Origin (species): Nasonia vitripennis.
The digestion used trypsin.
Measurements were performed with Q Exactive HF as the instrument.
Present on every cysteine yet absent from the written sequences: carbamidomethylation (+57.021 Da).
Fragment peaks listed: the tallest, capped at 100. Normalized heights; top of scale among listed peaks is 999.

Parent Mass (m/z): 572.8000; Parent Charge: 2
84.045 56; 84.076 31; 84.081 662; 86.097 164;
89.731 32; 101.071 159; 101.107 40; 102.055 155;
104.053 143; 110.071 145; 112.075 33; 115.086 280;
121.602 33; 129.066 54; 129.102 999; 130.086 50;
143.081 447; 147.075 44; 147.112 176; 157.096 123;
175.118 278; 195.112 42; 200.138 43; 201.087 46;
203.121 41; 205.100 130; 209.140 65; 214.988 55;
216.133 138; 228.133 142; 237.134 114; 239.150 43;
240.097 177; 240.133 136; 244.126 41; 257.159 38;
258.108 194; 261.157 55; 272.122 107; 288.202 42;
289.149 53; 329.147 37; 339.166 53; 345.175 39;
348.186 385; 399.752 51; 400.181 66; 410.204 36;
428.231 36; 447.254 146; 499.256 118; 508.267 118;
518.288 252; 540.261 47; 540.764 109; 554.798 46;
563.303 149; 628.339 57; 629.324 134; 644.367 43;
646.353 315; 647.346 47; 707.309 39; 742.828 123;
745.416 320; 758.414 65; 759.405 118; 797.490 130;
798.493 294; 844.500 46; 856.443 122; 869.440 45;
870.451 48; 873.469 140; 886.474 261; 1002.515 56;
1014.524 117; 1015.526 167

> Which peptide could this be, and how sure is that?
  AAEQVQAVSNK 99%

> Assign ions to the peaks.
129.102 y1-H2O+; 84.081 Imm-K-NH3; 143.081 b2+; 348.186 y3+; 745.416 y7+; 646.353 y6+; 115.086 a2+; 518.288 y5+; 147.112 y1+; 101.071 Imm-Q; 102.055 Imm-E; 447.254 y4+; 873.469 y8+; 629.324 y6-NH3+; 856.443 y8-NH3+; 499.256 b5+; 272.122 b3+; 400.181 b4+; 628.339 y6-H2O+; 84.045 Imm-E-H2O; 1002.515 y9+; 261.157 y2+; 130.086 y1-NH3+; 244.126 a3+; 101.107 Imm-K; 428.231 y8-H2O++

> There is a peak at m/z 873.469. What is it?
That's y8+ at m/z 873.469, in other words the last 8 residues (QVQAVSNK), charge 1+.

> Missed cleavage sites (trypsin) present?
Missed sites: 0.